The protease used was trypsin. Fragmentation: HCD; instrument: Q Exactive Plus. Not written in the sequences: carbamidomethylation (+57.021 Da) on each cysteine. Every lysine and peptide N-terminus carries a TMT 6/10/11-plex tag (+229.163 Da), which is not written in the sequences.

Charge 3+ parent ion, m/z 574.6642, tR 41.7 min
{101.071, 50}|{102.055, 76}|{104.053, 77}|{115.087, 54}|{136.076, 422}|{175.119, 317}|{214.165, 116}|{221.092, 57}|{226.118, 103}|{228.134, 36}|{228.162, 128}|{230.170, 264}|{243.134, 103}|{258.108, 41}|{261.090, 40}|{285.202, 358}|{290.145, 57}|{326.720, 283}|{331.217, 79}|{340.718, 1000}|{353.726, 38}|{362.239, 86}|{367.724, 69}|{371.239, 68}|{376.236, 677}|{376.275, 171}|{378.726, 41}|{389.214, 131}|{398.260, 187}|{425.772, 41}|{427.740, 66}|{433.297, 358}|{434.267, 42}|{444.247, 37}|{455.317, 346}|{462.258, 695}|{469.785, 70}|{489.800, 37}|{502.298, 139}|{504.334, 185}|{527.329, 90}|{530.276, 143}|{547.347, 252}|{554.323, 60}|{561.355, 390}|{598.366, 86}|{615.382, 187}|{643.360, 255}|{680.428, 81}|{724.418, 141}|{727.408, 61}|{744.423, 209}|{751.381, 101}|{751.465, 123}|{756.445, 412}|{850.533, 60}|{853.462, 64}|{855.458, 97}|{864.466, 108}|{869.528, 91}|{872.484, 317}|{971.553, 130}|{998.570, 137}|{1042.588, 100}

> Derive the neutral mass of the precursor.
Subtract 1.00728 from the m/z and multiply the result by 3: 1720.971 Da.

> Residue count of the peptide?
Residues: 12.

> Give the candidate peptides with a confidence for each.
GQDLLLEYGAGK
Probability correct: 0.99
Other candidates: none in contention

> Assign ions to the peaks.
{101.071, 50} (imm. Q)|{102.055, 76} (imm. E)|{104.053, 77} (?)|{115.087, 54} (?)|{136.076, 422} (imm. Y)|{175.119, 317} (?)|{214.165, 116} (?)|{221.092, 57} (?)|{226.118, 103} (?)|{228.134, 36} (?)|{228.162, 128} (?)|{230.170, 264} (cleaved tag)|{243.134, 103} (?)|{258.108, 41} (?)|{261.090, 40} (?)|{285.202, 358} (?)|{290.145, 57} (?)|{326.720, 283} (?)|{331.217, 79} (?)|{340.718, 1000} (?)|{353.726, 38} (?)|{362.239, 86} (?)|{367.724, 69} (?)|{371.239, 68} (?)|{376.236, 677} (?)|{376.275, 171} (y1)|{378.726, 41} (?)|{389.214, 131} (?)|{398.260, 187} (?)|{425.772, 41} (?)|{427.740, 66} (?)|{433.297, 358} (y2)|{434.267, 42} (?)|{444.247, 37} (?)|{455.317, 346} (?)|{462.258, 695} (?)|{469.785, 70} (?)|{489.800, 37} (?)|{502.298, 139} (?)|{504.334, 185} (y3)|{527.329, 90} (?)|{530.276, 143} (b3)|{547.347, 252} (?)|{554.323, 60} (?)|{561.355, 390} (y4)|{598.366, 86} (?)|{615.382, 187} (?)|{643.360, 255} (b4)|{680.428, 81} (?)|{724.418, 141} (y5)|{727.408, 61} (?)|{744.423, 209} (?)|{751.381, 101} (?)|{751.465, 123} (?)|{756.445, 412} (b5)|{850.533, 60} (?)|{853.462, 64} (y6)|{855.458, 97} (?)|{864.466, 108} (?)|{869.528, 91} (b6)|{872.484, 317} (?)|{971.553, 130} (?)|{998.570, 137} (b7)|{1042.588, 100} (?)

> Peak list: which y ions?
y1, y2, y3, y4, y5 and y6.